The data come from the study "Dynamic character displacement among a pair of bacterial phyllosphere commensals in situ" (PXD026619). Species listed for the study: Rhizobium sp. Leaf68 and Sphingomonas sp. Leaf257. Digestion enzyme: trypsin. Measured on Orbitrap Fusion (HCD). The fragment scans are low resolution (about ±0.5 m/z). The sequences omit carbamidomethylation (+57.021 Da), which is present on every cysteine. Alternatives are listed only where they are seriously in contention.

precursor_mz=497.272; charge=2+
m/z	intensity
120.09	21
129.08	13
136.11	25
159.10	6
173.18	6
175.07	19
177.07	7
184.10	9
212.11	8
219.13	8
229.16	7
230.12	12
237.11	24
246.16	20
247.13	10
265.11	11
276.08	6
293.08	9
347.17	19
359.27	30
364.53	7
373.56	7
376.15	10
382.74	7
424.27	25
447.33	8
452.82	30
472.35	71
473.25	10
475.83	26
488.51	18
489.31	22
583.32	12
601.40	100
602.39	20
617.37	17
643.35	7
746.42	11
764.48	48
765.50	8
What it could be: {"AGTYELIAR": 0.99}
Modifications: none | Molecular formula: C44H72N12O14 | Bond coverage: 7 of 8 | Protein match: Transcription antitermination protein NusB (nusB, A0ABU5LUH9) | Order not shown by the fragments: A1-G2
Interpreted peaks: 175.07: y1 | 246.16: y2 | 359.27: y3 | 472.35: y4 | 601.40: y5 | 764.48: y6 | 382.74: y6²⁺ | 129.08: b2 | 230.12: b3 | 229.16: y2-NH3 | 746.42: y6-H2O | 452.82: y8-H2O²⁺ | 212.11: b3-H2O | 617.37: b6-H2O | 488.51: parent-H2O²⁺ | 136.11: imm. Y | 473.25: y4 13C | 602.39: y5 13C | 765.50: y6 13C